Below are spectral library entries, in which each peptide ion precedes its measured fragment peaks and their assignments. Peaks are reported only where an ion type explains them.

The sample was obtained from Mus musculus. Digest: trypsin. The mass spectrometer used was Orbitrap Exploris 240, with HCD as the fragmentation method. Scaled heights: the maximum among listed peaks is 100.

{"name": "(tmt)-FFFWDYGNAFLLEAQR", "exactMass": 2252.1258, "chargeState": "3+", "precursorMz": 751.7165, "masses": [136.075,972.478,671.373,120.080,729.422,524.305,616.339,876.490,159.091,374.213,377.237,503.255,175.118,230.169,857.451,1118.594,1193.564,948.528,947.527,643.379,172.071,243.108,1192.561,349.243,286.150,200.102,335.134,158.092,1136.547,1135.541,302.113], "heights": [100,75,56,51,47,45,43,33,30,25,24,23,19,18,12,11,11,10,10,9,9,8,8,8,6,6,6,6,5,5,5], "assignment": ["imm. Y","b5","b3","imm. F","y6","b2","y5","y7","imm. W","y3","b1","y4","y1","intact tag","b4","y10","b7 M+1","y8 M+1","y8","a3","internal-GN","internal-GNA","b7","a1","y2-NH3","internal-AQ","internal-YGN","y1-NH3","b6 M+1","b6","internal-WD"]}
ID confidence: 0.99

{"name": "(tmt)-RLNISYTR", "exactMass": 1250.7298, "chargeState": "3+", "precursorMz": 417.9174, "masses": [526.261,596.371,175.119,407.261,439.229,136.076,482.328,230.169,276.166,158.092,112.087,259.140,193.639,639.346,307.202,488.792,753.389,866.471], "heights": [100,67,67,45,44,38,31,30,20,19,19,19,18,18,18,14,14,13], "assignment": ["y4","b3-NH3","y1","b5++","y3","imm. Y","b2-NH3","intact tag","y2","y1-NH3","imm. R-NH3","y2-NH3","b1++","y5","b3++","b6++","y6","y7"]}
ID confidence: 0.99

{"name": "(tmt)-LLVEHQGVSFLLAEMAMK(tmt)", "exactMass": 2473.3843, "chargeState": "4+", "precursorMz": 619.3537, "masses": [661.375,726.922,507.315,578.352,587.842,376.275,553.331,670.381,596.847,503.797,709.393,783.464,475.286,821.507,684.448,230.169,201.087,838.434,120.080,818.983,175.089,411.257,909.472,717.918,110.071,884.006,949.565,203.084,185.128,555.405,456.338,820.425,883.504], "heights": [100,95,93,82,80,65,61,57,49,44,33,26,23,19,15,15,13,12,10,10,9,8,8,6,6,6,5,5,5,4,4,4,4], "assignment": ["b10-H2O++","b11++","y2","y3","b9-H2O++","y1","b8++","b10++","b9++","b7++","y4","b12++","b6++","b5","b4","intact tag","internal-AE","y5","imm. F","b13++","internal-MA-CO","b5++","y6","b11-H2O++","imm. H","b14++ M+1","b6","internal-MA","internal-LA","b3","b2","y5-H2O","b14++"]}
ID confidence: 0.99